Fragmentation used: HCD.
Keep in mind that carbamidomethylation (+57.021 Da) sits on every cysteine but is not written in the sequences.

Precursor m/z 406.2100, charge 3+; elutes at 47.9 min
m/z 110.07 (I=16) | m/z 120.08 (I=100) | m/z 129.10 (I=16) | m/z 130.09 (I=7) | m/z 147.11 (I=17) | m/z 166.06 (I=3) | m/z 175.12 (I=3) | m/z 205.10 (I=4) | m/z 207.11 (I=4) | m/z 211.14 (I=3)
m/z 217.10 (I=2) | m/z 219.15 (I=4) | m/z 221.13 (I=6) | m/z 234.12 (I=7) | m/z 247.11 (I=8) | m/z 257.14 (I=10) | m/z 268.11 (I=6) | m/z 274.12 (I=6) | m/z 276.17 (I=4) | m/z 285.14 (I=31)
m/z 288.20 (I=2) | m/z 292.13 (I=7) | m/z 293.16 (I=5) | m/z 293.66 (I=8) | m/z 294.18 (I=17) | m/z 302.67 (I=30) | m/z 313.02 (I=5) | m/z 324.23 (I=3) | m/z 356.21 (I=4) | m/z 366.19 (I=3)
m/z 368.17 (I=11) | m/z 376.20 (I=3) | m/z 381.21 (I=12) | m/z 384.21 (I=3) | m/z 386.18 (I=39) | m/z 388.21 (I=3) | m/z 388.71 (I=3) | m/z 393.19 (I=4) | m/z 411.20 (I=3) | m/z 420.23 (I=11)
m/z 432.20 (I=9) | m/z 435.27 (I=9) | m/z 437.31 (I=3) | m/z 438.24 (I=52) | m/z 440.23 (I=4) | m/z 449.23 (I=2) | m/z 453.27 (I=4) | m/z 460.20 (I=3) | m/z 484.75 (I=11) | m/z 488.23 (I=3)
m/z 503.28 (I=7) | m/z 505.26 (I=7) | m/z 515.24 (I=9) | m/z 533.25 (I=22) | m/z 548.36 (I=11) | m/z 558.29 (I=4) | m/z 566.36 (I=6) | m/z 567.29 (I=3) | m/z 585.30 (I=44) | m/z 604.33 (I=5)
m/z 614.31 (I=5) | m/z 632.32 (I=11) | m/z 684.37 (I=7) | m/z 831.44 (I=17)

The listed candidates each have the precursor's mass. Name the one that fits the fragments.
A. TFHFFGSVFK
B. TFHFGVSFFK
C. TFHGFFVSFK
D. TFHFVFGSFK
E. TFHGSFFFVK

D

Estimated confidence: 99%
Annotation:
- y_1, 147.11
- y_2, 294.18
- y_3, 381.21
- y_4, 438.24
- y_5, 585.30
- y_5++, 293.16
- y_6, 684.37
- y_7, 831.44
- y_8++, 484.75
- y_9++, 558.29
- b_3, 386.18
- b_4, 533.25
- b_5, 632.32
- y_1-H2O, 129.10
- y_1-NH3, 130.09
- y_2-H2O, 276.17
- y_4-H2O, 420.23
- y_5-H2O, 567.29
- b_3-H2O, 368.17
- b_4-H2O, 515.24
- b_5-H2O, 614.31
- a_2, 221.13
- a_4, 505.26
- a_5, 604.33
- FG internal, 205.10
- FH-CO internal, 257.14
- FGS-H2O internal, 274.12
- FH internal, 285.14
- FGS internal, 292.13
- HFV internal, 384.21
- FHF internal, 432.20
- H immonium, 110.07
- F immonium, 120.08